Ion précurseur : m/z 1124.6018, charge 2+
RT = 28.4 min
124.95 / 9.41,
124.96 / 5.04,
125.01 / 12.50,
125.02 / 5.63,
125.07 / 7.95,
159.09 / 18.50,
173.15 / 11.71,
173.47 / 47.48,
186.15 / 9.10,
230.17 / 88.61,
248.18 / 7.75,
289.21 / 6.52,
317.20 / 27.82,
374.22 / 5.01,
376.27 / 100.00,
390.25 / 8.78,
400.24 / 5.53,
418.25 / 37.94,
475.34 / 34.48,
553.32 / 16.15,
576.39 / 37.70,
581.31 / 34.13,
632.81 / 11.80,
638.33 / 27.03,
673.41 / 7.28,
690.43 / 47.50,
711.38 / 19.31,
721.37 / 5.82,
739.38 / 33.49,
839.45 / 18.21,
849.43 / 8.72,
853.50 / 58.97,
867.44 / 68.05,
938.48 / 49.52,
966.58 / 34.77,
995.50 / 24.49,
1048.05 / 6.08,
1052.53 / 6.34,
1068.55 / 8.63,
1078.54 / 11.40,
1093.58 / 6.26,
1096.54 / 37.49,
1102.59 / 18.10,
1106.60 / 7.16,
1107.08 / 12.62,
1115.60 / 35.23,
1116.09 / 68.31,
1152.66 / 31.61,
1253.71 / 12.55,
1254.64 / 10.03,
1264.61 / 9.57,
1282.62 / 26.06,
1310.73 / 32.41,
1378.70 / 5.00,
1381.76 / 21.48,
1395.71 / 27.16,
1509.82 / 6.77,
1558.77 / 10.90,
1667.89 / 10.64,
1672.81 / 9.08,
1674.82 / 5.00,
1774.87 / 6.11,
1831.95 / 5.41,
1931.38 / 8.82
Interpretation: (+229.16)-STYGTQAGTWLYNTVK(+229.16)
How sure: 99%
Alternative assignments: -
PTMs: a TMT 6/10/11-plex tag on the N-terminus and a TMT 6/10/11-plex tag on K16; Monoisotopic mass: 2247.1941 Da; Precursor error: -2.3 ppm; Matched intensity: 84%; Protein match: Peptide hydrolase (CTHT_0046490, G0S9N1); Protein positions: 135-150; Precursor neutral mass: 2247.189 Da
Peak identities:
| m/z | ion |
|---|---|
| 159.09 | immonium W |
| 230.17 | tag ion |
| 289.21 | a1 |
| 317.20 | b1 |
| 376.27 | y1 |
| 390.25 | a2 |
| 400.24 | b2-H2O |
| 418.25 | b2 |
| 475.34 | y2 |
| 553.32 | a3 |
| 576.39 | y3 |
| 581.31 | b3 |
| 638.33 | b4 |
| 673.41 | y4-NH3 |
| 690.43 | y4 |
| 711.38 | a5 |
| 721.37 | b5-H2O |
| 739.38 | b5 |
| 839.45 | a6 |
| 849.43 | b6-H2O |
| 853.50 | y5 |
| 867.44 | b6 |
| 938.48 | b7 |
| 966.58 | y6 |
| 995.50 | b8 |
| 1068.55 | a9 |
| 1078.54 | b9-H2O |
| 1096.54 | b9 |
| 1115.60 | p-H2O++ |
| 1116.09 | p-NH3++ |
| 1152.66 | y7 |
| 1253.71 | y8 |
| 1254.64 | a10 |
| 1264.61 | b10-H2O |
| 1282.62 | b10 |
| 1310.73 | y9 |
| 1381.76 | y10 |
| 1395.71 | b11 |
| 1509.82 | y11 |
| 1558.77 | b12 |
| 1667.89 | y13 |
| 1672.81 | b13 |

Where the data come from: Sample organism: Thermochaetoides thermophila. Conditions of this sample: strain: CGMCC 3.17990; material: mycelium; medium: CCM medium; time: 3 days growth; temperature: 30, 50 and 55 °C mixed in one TMT set; fraction: 5. Protease: trypsin. Fragmentation: HCD; instrument: Q Exactive Plus.